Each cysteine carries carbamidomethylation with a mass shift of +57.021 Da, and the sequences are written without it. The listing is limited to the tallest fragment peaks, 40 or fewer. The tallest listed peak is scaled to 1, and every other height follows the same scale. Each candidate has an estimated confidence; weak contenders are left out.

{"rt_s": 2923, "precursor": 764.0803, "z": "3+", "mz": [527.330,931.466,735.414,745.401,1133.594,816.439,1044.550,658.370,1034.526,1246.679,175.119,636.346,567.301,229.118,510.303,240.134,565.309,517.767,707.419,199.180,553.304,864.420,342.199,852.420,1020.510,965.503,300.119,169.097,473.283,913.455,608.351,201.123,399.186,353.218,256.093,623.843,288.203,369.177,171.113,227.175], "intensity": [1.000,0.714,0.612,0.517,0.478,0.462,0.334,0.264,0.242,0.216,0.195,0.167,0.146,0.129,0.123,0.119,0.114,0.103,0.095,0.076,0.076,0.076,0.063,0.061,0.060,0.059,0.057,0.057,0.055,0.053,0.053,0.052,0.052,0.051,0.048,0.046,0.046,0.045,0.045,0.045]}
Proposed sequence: GITNLHVPSDVIIDASMPAALR
Estimated probability: 0.99
Modified residues: none
Molecular formula: C100H168N28O31S
Theoretical neutral mass: 2289.2151 Da
Error: +1.7 ppm
Matched intensity: 92%
Backbone bonds with an ion: 13 of 21
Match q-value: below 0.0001
Protein match: Isocitrate dehydrogenase [NADP] (icd, B6EIM0)
Taxon: Aliivibrio salmonicida
Neutral mass: 2289.219 Da
Assigned peaks:
175.119  y1
288.203  y2
527.330  y5
658.370  y6
745.401  y7
816.439  y8
931.466  y9
1044.550  y10
171.113  b2
636.346  b6
735.414  b7
1034.526  b10
517.767  b10^2
1133.594  b11
567.301  b11^2
1246.679  b12
623.843  b12^2
510.303  y5-NH3
913.455  y9-H2O
369.177  b4-NH3
608.351  a6
707.419  a7
169.097  internal PA
199.180  internal II-CO
201.123  internal ID-CO
227.175  internal II
229.118  internal ID
240.134  internal PAA
300.119  internal PSD
342.199  internal IID
353.218  internal PAAL
399.186  internal VPSD

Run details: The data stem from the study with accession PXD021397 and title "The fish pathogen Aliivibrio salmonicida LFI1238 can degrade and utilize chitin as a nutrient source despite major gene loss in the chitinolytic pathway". Derived from Aliivibrio salmonicida LFI1238. The sample: strain: LFI1238; medium: minimal medium with 1% beta-chitin as sole carbon source; time: mid-exponential phase. Proteolytic enzyme: trypsin. Fragmentation was carried out by HCD, with Q Exactive as the instrument.